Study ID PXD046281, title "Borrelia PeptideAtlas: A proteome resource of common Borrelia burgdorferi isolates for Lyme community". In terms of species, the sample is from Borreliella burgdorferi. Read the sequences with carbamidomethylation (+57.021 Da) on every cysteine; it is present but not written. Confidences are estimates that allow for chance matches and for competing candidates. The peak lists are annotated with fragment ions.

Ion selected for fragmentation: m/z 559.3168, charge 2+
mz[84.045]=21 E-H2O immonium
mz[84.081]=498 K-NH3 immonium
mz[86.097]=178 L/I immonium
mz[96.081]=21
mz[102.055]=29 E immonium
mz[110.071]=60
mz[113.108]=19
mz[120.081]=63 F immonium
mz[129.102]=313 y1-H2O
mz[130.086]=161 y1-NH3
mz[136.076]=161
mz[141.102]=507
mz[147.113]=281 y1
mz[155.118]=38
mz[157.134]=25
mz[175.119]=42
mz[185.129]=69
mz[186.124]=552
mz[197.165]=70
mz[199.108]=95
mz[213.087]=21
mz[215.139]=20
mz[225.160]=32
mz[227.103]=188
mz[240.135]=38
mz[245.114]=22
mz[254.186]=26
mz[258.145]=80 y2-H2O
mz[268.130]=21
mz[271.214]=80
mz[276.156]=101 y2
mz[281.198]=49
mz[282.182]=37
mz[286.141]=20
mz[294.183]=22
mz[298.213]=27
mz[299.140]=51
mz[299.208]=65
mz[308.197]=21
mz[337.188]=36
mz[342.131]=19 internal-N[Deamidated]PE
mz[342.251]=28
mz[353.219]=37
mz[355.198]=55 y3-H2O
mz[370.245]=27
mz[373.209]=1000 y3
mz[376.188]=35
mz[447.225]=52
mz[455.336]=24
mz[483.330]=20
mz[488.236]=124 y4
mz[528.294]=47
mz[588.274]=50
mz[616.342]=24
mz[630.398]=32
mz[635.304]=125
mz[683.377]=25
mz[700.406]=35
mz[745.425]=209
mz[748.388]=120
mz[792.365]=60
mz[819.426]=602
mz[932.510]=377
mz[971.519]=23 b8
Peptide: [Acetyl]-LTFILN[Deamidated]PEK
Est. probability: 85%
Other contenders: something unlisted (15%)
Calculated monoisotopic mass: 1116.6067 Da
Share of listed intensity explained: 40%
Bond coverage: 4 of 8